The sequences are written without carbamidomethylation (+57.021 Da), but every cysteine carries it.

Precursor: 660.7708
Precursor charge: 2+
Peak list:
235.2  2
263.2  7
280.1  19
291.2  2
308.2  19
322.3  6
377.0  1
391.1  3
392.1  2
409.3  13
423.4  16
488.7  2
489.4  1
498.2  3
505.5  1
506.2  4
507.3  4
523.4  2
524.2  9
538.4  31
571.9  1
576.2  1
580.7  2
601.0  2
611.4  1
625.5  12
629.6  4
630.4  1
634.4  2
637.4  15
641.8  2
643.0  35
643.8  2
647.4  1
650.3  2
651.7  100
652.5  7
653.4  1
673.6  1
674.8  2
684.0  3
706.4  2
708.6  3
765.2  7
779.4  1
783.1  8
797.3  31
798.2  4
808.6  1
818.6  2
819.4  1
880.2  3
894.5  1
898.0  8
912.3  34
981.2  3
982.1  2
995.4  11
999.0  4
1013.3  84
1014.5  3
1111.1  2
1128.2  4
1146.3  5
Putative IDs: {"CFTDCVDTFR": 0.99}
Chemical formula: C55H81N15O19S2
Explained intensity: 78%
Bond coverage: 8 of 9
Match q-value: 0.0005
Observed mass: 1319.527 Da
Order taken from the database: C1-F2
Annotation: 322.3 y2 +FR | 423.4 y3 +T | 538.4 y4 +D | 637.4 y5 +V | 797.3 y6 +C | 912.3 y7 +D | 1013.3 y8 +T | 308.2 b2 +CF | 409.3 b3 +T | 524.2 b4 +D | 684.0 b5 +C | 783.1 b6 +V | 898.0 b7 +D | 1146.3 b9 +TF | 995.4 y8-H2O | 391.1 b3-H2O | 506.2 b4-H2O | 765.2 b6-H2O | 880.2 b7-H2O | 981.2 b8-H2O | 1128.2 b9-H2O | 280.1 a2 | 651.7 parent-H2O++ | 798.2 y6 M+1 | 982.1 b8-H2O M+1 | 1014.5 y8 M+1

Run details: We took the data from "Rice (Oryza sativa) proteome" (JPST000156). The sample was prepared from Oryza sativa. Peptides were generated by digestion with trypsin. Tandem mass spectra were obtained on LTQ Orbitrap. Low-resolution MS/MS; allow 0.5 m/z on fragment masses.